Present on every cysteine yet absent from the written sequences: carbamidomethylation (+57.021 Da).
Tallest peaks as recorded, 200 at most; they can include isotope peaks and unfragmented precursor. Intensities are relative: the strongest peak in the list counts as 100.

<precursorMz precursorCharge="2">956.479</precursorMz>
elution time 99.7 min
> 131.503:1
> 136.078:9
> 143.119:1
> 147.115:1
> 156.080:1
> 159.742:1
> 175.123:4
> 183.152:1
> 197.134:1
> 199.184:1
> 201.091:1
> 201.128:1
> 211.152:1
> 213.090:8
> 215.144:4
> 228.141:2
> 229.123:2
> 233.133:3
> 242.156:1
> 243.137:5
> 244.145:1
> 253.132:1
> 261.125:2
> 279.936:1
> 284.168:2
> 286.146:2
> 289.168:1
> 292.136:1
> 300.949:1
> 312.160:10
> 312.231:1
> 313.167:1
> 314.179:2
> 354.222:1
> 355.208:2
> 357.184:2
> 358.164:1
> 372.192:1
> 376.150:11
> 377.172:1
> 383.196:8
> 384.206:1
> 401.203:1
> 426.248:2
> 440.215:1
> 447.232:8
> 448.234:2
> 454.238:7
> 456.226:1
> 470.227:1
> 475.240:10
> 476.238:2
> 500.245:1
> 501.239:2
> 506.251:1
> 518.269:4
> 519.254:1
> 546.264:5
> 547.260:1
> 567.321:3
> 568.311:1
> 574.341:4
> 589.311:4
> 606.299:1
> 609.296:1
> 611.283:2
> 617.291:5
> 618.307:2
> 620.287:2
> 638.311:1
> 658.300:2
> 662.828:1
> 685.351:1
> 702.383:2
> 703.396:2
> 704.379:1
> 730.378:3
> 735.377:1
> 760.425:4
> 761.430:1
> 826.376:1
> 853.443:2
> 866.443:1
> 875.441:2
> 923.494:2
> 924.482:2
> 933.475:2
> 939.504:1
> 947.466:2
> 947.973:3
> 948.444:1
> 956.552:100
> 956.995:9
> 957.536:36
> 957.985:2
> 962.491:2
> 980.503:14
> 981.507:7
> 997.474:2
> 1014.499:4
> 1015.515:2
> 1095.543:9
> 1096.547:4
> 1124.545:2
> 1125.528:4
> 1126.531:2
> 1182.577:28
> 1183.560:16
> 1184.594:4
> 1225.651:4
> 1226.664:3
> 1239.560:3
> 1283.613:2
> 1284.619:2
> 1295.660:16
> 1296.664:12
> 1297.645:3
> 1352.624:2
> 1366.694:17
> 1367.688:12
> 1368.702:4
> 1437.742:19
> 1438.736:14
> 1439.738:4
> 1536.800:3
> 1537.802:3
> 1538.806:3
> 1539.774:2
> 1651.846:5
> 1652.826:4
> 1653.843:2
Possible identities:
#1 YPDVAALSDGYWVVSNR (99%)
PTMs: none
Calculated mass: 1910.9163 Da
Intensity explained: 46%
Bonds covered: 13 of 16
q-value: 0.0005
Source protein: Tripeptidyl-peptidase 1 (TPP1, O14773)
Protein positions: 449-465
Organism: Homo sapiens
Observed mass: 1910.943 Da
Termini: one end was not made by the enzyme
Residues whose order the peaks leave open: Y1-P2, V13-S15
Fragment matches: 136.078 Imm-Y, 175.123 y_1, 233.133 a_2, 261.125 b_2, 286.146 internal DVA, 289.168 y_2, 312.160 internal PDV, 357.184 internal DVAA, 376.150 b_3, 383.196 internal PDVA, 454.238 internal PDVAA, 506.251 internal GYWV, 518.269 a_5, 546.264 b_5, 567.321 internal PDVAAL, 574.341 y_5, 589.311 a_6, 617.291 b_6, 730.378 b_7, 760.425 y_6, 761.430 y_6 isotope, 866.443 y_16-NH3(2+), 923.494 y_7, 947.466 precursor-H2O(2+), 947.973 precursor-NH3(2+), 962.491 y_8-H2O, 980.503 y_8, 981.507 y_8 isotope, 1095.543 y_9, 1096.547 y_9 isotope, 1182.577 y_10, 1295.660 y_11, 1296.664 y_11 isotope, 1366.694 y_12, 1367.688 y_12 isotope, 1368.702 y_12 2nd isotope, 1437.742 y_13, 1438.736 y_13 isotope, 1439.738 y_13 2nd isotope, 1536.800 y_14, 1537.802 y_14 isotope, 1538.806 y_14 2nd isotope, 1651.846 y_15

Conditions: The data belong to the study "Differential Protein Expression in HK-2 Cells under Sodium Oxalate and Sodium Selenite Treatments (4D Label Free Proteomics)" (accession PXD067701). The sample was obtained from Homo sapiens. Conditions of this sample: strain: HK-2; material: cells; treatment: sodium oxalate. The sample was digested using trypsin. MS instrument: Q Exactive | fragmentation: HCD.